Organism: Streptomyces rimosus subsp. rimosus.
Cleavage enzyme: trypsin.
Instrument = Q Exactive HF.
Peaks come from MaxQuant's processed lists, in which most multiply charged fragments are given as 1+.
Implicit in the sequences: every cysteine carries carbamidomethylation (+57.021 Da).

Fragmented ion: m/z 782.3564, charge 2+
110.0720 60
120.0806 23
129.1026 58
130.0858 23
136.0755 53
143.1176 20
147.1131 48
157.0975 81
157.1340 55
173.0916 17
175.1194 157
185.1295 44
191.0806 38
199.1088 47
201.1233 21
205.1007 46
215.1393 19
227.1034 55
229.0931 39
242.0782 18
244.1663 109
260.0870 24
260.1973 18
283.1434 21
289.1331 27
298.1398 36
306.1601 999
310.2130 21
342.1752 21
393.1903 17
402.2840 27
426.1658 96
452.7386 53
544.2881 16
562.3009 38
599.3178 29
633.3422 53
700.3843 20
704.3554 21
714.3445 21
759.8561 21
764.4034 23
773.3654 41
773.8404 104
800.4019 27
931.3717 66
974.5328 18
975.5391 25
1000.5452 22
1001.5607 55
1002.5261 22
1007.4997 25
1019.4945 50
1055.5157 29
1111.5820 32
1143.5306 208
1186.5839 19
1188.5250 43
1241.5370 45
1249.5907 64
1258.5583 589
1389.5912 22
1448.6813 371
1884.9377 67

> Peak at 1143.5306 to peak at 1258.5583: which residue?
gap=115.0277; residue=aspartate (D); residue mass=115.0269

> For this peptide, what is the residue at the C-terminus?
Arginine, i.e. R.

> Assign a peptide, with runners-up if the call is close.
N[+0.9840]GSVGEDRDLVDMR
Conf.: 0.98

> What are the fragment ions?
[(306.16, "y2"), (1258.56, "b12"), (1448.68, "y13"), (1143.53, "b11"), (175.12, "y1"), (773.84, "p-NH3^2+"), (157.10, "internal VG"), (931.37, "b9"), (129.10, "internal VG-CO"), (452.74, "y7^2+"), (633.34, "y5"), (1019.49, "y8"), (1241.54, "b12-NH3"), (1188.53, "y10-NH3"), (289.13, "y2-NH3"), (260.09, "b3"), (1389.59, "b13"), (242.08, "b3-H2O")]

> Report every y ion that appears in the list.
y1, y2, y5, y7, y8 and y13.

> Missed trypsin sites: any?
Yes, 1: after R8.